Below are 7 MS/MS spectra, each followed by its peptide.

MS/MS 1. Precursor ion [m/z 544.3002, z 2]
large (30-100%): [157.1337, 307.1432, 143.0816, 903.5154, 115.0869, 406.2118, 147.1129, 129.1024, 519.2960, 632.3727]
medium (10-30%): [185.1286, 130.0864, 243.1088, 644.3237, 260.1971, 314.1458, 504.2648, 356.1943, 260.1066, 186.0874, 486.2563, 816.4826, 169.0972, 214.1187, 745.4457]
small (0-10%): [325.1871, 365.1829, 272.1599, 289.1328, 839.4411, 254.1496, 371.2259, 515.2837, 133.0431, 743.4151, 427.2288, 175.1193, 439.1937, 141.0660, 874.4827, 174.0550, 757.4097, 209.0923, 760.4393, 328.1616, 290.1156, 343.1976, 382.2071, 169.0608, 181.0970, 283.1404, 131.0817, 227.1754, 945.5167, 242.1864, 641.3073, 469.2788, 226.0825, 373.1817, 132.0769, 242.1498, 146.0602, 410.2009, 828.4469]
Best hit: AAANQIIVC[+57.0215]K, probability 0.99
Assigned peaks:
115.09  a2
129.10  y1-H2O
130.09  y1-NH3
133.04  C(cam) immonium
143.08  b2
147.11  y1
186.09  internal-AN
214.12  b3
227.18  internal-II
242.15  internal-QI
243.11  internal-NQ
260.11  internal-VC[+57.0215]
289.13  y2-H2O
290.12  y2-NH3
307.14  y2
314.15  internal-ANQ
328.16  b4
356.19  internal-NQI
406.21  y3
427.23  internal-ANQI
439.19  b5-NH3
469.28  internal-NQII
519.30  y4
743.42  y6-NH3
760.44  y6
874.48  y7
945.52  y8

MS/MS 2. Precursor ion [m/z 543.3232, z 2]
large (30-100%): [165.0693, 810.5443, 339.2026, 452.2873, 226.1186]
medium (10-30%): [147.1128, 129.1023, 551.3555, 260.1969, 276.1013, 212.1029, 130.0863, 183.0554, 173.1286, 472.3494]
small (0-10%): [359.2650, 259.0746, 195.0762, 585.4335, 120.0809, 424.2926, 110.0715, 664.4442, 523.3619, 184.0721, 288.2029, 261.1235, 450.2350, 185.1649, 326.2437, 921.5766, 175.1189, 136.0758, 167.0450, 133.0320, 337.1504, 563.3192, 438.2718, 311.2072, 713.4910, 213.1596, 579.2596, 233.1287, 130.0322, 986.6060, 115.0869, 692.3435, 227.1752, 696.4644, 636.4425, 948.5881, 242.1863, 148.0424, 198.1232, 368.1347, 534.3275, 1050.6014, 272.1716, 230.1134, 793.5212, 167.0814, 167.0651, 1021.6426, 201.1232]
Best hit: M[+15.9949]QPQILVLK, probability 0.99
Assigned peaks:
129.10  y1-H2O
130.09  y1-NH3
147.11  y1
212.10  b2-CH4SO
242.19  y2-H2O
259.07  b2-NH3
260.20  y2
276.10  b2
326.24  internal-ILV
339.20  internal-PQI
359.27  y3
452.29  internal-PQIL
472.35  y4
551.36  internal-PQILV
585.43  y5
664.44  internal-PQILVL
696.46  y6-NH3
713.49  y6
793.52  y7-NH3
810.54  y7
921.58  y8-NH3

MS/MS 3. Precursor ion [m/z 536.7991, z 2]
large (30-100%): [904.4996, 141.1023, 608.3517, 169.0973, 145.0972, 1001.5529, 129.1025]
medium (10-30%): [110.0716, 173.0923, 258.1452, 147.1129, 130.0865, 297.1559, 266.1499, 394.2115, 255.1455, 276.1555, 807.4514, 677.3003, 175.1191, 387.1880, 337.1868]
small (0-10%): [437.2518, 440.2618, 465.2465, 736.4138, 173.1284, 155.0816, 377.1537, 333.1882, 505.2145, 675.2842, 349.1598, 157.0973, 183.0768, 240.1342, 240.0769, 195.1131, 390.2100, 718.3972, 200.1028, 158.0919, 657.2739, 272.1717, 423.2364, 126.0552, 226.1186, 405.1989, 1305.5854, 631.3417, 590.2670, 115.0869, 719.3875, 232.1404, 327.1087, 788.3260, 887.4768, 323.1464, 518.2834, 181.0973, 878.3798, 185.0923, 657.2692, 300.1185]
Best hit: APPAQPAPAPR, probability 0.99
Assigned peaks:
141.10  a2
158.09  y1-NH3
169.10  b2
175.12  y1
195.11  internal-PP
200.10  internal-AQ
226.12  internal-QP
240.13  internal-APA
255.15  y2-NH3
266.15  b3
272.17  y2
297.16  internal-PAQ
337.19  b4
394.21  internal-PPAQ
423.24  y4-NH3
437.25  a5
440.26  y4
465.25  b5
608.35  y6
719.39  y7-NH3
736.41  y7
807.45  y8
887.48  y9-NH3
904.50  y9
1001.55  y10

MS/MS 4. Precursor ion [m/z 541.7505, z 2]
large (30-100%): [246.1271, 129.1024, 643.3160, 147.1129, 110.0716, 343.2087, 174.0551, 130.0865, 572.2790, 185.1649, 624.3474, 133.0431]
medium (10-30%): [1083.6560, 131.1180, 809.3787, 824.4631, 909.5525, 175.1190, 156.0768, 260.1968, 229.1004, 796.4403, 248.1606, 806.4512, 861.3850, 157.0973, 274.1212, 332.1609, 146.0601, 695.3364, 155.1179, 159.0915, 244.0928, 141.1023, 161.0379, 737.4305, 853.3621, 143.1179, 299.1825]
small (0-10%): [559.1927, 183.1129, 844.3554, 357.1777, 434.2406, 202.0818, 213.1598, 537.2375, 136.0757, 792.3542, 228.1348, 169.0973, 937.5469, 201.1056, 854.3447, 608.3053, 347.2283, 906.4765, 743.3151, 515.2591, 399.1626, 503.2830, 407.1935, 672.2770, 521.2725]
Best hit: C[+57.0215]LNSSSWTK, probability 0.99
Assigned peaks:
129.10  y1-H2O
130.09  y1-NH3
133.04  a1
147.11  y1
159.09  W immonium
246.13  a2
248.16  y2
274.12  b2
434.24  y3
521.27  y4
608.31  y5
695.34  y6
792.35  y7-NH3
809.38  y7

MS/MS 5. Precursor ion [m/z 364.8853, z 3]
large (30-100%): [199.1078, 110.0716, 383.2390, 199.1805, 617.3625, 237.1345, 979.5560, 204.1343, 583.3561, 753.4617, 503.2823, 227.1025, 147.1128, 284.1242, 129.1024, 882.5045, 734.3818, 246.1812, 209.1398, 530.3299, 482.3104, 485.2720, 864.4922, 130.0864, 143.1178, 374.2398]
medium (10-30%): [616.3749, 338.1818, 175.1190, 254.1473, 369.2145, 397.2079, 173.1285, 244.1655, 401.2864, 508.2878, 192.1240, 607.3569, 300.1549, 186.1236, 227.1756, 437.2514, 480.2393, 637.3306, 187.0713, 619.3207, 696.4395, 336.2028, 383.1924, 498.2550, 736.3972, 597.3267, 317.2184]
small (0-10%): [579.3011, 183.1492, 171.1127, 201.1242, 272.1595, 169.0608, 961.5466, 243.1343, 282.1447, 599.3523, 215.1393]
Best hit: IPEGLTVHVK, probability 0.99
Assigned peaks:
110.07  H immonium
129.10  y1-H2O
130.09  y1-NH3
147.11  y1
183.15  a2
192.12  y3²⁺
246.18  y2
272.16  internal-GLT
282.14  internal-EGL-H2O
284.12  internal-PEG
300.15  internal-EGL
336.20  internal-VHV
338.18  internal-TVH
369.21  a4
383.24  y3
397.21  b4
437.25  internal-TVHV
482.31  y4
498.26  internal-PEGLT
583.36  y5
597.33  internal-PEGLTV
696.44  y6
753.46  y7
864.49  y8-H2O
882.50  y8
961.55  y9-H2O
979.56  y9

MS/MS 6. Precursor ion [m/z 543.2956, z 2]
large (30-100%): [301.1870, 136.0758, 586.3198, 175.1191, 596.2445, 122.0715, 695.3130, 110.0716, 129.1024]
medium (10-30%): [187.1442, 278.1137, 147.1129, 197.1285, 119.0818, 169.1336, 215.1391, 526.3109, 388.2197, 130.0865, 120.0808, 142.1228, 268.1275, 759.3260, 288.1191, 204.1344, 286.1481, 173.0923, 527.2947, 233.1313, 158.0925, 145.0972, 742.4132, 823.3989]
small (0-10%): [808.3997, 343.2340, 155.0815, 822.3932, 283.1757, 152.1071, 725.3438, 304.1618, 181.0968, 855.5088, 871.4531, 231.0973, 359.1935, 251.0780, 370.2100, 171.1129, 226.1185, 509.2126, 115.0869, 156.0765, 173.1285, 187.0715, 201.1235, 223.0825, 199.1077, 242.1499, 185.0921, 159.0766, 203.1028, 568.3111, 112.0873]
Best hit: LTEGVPTSPGK, probability 0.99
Assigned peaks:
129.10  y1-H2O
130.09  y1-NH3
147.11  y1
187.14  a2
197.13  b2-H2O
204.13  y2
215.14  b2
283.18  y3-H2O
288.12  internal-TEG
301.19  y3
370.21  y4-H2O
388.22  y4
568.31  y6-H2O
586.32  y6
742.41  y8
871.45  y9

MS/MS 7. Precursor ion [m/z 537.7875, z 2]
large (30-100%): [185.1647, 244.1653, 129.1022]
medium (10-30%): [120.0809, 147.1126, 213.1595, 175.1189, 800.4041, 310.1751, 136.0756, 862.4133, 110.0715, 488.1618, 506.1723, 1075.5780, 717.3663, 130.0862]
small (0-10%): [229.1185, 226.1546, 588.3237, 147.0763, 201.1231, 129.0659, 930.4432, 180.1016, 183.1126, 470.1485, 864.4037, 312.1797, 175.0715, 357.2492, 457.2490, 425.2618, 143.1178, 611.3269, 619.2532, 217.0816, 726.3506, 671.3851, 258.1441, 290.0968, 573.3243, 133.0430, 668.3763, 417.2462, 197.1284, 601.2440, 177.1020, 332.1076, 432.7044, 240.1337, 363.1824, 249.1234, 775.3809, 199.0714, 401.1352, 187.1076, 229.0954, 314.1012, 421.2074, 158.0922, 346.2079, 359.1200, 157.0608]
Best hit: IVSSDSEIPK, probability 0.99
Assigned peaks:
129.10  y1-H2O
130.09  y1-NH3
147.11  y1
185.16  a2
213.16  b2
226.15  y2-H2O
244.17  y2
290.10  internal-SSD
332.11  internal-DSE
357.25  y3
573.32  y5
775.38  y7
862.41  y8

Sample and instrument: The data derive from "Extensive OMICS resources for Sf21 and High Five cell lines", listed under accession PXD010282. Species listed for the study: Spodoptera frugiperda and Trichoplusia ni. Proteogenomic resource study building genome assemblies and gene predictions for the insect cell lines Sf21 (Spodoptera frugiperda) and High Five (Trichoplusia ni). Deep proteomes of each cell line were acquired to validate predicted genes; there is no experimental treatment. Conditions of this sample: strain: Sf21; material: cells; extract: tryptic peptides, high pH reversed-phase prefractionated; method: MaxQuant Andromeda peak list, HCD FTMS. Peptides were produced with trypsin as the protease. Fragment peaks have been charge-reduced to 1+ wherever their charge could be determined.